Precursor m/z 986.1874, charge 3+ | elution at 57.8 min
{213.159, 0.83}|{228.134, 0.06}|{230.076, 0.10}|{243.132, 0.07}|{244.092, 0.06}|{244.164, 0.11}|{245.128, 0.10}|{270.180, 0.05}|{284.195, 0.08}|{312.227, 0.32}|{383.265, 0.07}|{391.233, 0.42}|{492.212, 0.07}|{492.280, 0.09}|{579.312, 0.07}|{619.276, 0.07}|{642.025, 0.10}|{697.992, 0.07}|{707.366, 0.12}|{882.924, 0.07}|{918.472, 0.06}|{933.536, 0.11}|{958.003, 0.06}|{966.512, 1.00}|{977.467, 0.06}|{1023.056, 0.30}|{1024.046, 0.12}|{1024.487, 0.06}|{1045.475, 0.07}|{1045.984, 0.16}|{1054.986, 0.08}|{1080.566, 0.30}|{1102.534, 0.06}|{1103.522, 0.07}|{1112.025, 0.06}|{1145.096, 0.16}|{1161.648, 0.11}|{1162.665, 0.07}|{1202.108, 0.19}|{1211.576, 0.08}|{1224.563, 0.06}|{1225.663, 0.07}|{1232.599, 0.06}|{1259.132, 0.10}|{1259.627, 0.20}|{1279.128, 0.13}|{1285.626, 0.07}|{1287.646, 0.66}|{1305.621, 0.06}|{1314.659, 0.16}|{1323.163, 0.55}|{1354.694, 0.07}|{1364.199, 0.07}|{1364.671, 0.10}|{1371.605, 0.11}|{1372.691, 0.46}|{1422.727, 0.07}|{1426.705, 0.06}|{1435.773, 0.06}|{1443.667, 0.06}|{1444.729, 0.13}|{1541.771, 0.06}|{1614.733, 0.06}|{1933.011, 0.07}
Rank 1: IVVAGNNEDIPFSRPADLDLIQSTPFK, secure
Bonds covered: 15 of 26 | Precursor neutral mass: 2955.540 Da | Order taken from the database: I1-V2, P11-D17, L18-D19, P25-K27
Ions assigned: 213.159 -> b2; 228.134 -> internal VAG; 244.092 -> internal NE; 245.128 -> internal PF; 270.180 -> internal VVA; 312.227 -> b3; 383.265 -> b4; 391.233 -> y3; 492.280 -> y4; 579.312 -> y5; 707.366 -> y6; 933.536 -> y8; 958.003 -> y17-NH3 2+; 966.512 -> y17 2+; 1023.056 -> y18 2+; 1080.566 -> y19 2+; 1145.096 -> y20 2+; 1161.648 -> y10; 1202.108 -> y21 2+; 1259.132 -> y22 2+; 1259.627 -> y22 2+ isotope; 1279.128 -> y23-NH3 2+; 1287.646 -> y23 2+; 1314.659 -> y24-NH3 2+; 1323.163 -> y24 2+; 1372.691 -> y25 2+

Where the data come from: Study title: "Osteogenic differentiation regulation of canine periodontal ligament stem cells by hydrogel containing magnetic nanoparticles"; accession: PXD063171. The sample was taken from Canis lupus lupus. The sample: material: periodontal ligament stem cells. Proteolysis was carried out with trypsin. Acquisition was done on Q Exactive.